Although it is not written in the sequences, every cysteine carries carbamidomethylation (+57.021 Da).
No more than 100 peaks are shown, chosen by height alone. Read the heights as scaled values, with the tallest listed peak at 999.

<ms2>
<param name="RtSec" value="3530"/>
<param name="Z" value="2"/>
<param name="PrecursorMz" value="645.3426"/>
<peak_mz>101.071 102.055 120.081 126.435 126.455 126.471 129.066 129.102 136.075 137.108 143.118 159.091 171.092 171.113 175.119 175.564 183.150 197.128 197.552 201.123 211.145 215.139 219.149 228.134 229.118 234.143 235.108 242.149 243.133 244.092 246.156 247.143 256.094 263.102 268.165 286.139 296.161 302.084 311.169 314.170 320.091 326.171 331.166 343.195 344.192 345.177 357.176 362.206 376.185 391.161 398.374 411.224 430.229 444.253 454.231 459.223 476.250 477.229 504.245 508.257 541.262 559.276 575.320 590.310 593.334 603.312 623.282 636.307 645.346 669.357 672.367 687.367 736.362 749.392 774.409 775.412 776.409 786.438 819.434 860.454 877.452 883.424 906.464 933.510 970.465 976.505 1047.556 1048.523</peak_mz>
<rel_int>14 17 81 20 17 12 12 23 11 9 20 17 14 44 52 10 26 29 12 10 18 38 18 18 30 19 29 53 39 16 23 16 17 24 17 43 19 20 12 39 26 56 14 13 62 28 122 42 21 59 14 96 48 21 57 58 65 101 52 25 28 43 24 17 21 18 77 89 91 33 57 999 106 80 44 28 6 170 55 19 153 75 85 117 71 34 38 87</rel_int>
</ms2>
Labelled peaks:
y6: 687.367
y7: 786.438
b4: 357.176
y8: 933.510
y4: 477.229
y9: 1048.523
immonium F: 120.081
a5: 476.250
y6++: 344.192
y4-H2O: 459.223
internal PIDQ: 454.231
internal PID: 326.171
b3: 242.149
b5: 504.245
internal GL: 171.113
internal GLD: 286.139
y3: 362.206
y6-H2O: 669.357
internal LD: 229.118
internal DF-CO: 235.108
internal VP: 197.128
internal PIDQS: 541.262
y3-NH3: 345.177
internal PI-CO: 183.150
internal DF: 263.102
a6: 575.320
y1-H2O: 129.102
internal LDF: 376.185
internal GL-CO: 143.118
y2: 234.143
b6: 603.312
internal FV-CO: 219.149
internal PI: 211.145
y5: 590.310
internal DQ: 244.092
internal FV: 247.143
a2: 101.071
b2: 129.066
internal LD-CO: 201.123
Proposed peptides: {"AGLDFVPIDQSK": "firm"}
Elemental formula: C58H92N14O19; Precursor mass error: +3.4 ppm; Matched intensity: 58%; From protein: Histidine kinase group protein (SMACR_02891, A0A8S8ZH53); Organism: Sordaria macrospora
Probable second peptide in the scan: ELAVQIFNEAR (2+), giving y1 175.119, b2 243.133, y2 246.156, b3 314.170, y5 636.307, y6 749.392, y7 877.452, y9 1047.556

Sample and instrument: In terms of species, the sample is from Sordaria macrospora. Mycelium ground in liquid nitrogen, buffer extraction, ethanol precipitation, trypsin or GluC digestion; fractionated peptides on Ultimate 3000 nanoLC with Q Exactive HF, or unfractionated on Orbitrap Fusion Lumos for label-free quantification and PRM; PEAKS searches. Conditions of this sample: strain: R19027 (wild type); genotype: wild type; genome: PRJNA391581; material: mycelium; time: 7 days; medium: BMM liquid medium; method: trypsin digestion, pH 8. Digestion protease: trypsin.